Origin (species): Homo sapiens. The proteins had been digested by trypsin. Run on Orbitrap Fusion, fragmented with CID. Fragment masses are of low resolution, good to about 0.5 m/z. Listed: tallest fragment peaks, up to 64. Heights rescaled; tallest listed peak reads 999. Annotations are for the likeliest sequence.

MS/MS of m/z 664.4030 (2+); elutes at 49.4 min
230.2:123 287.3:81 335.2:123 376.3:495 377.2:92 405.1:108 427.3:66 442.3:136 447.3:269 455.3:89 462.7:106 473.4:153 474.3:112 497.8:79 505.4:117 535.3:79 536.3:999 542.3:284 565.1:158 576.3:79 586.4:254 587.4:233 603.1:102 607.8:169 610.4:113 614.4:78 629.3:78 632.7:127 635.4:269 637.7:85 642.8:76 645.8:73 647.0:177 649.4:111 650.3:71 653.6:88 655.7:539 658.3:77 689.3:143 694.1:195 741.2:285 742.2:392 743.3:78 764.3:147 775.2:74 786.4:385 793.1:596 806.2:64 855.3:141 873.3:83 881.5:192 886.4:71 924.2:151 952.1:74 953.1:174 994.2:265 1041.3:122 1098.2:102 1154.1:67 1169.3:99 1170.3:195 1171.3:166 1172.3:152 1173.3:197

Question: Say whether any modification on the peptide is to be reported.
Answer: Yes, record a TMT 6/10/11-plex tag on the N-terminus and a TMT 6/10/11-plex tag on K9.

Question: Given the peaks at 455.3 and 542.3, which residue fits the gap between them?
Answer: With a residue mass of 87.0, serine (S) matches the gap of 87.0.

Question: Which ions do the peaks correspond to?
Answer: 287.3 = b1, 376.3 = y1, 377.2 = y1 iso1, 427.3 = a3, 447.3 = y2, 455.3 = b3, 542.3 = b4, 576.3 = y3, 655.7 = precursor-H2O²⁺, 786.4 = y5, 881.5 = b7

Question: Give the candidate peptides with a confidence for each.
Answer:
  [TMT6plex]-GPASPLEAK[TMT6plex], 0.99

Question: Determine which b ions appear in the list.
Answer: b1, b3, b4 and b7.

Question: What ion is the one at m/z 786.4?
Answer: The peak at m/z 786.4 is assigned to y5, which represents the last 5 residues (PLEAK), charge 1+.